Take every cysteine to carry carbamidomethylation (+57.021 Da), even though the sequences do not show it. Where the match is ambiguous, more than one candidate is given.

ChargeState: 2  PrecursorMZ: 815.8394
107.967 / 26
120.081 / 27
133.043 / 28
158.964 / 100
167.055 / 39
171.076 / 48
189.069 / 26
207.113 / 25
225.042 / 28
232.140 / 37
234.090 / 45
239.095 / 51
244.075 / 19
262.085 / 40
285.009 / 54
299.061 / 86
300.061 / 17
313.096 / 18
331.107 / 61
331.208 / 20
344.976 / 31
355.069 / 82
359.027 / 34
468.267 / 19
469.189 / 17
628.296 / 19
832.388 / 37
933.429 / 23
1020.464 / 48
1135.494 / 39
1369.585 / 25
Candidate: CTSFDSTGFCHVGR (confidence 99%)
Molecular formula: C67H99N21O23S2
Monoisotopic mass: 1629.6664 Da
Intensity explained: 42%
Bonds covered: 9 of 13
Protein: Urinary protein 2 (P81828)
Location: 27-40
Protein's organism: Rattus norvegicus
Observed mass: 1629.664 Da
Assigned peaks:
107.967 / 26 (?)
120.081 / 27 (immonium F)
133.043 / 28 (a1)
158.964 / 100 (?)
167.055 / 39 (?)
171.076 / 48 (?)
189.069 / 26 (?)
207.113 / 25 (?)
225.042 / 28 (?)
232.140 / 37 (y2)
234.090 / 45 (a2)
239.095 / 51 (?)
244.075 / 19 (b2-H2O)
262.085 / 40 (b2)
285.009 / 54 (?)
299.061 / 86 (?)
300.061 / 17 (?)
313.096 / 18 (?)
331.107 / 61 (b3-H2O)
331.208 / 20 (y3)
344.976 / 31 (?)
355.069 / 82 (?)
359.027 / 34 (?)
468.267 / 19 (y4)
469.189 / 17 (?)
628.296 / 19 (y5)
832.388 / 37 (y7)
933.429 / 23 (y8)
1020.464 / 48 (y9)
1135.494 / 39 (y10)
1369.585 / 25 (y12)

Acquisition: The sample originates from Rattus norvegicus. Experimental condition: method: nanoLC-MS/MS, data-dependent acquisition, label-free. The proteins underwent trypsin digestion.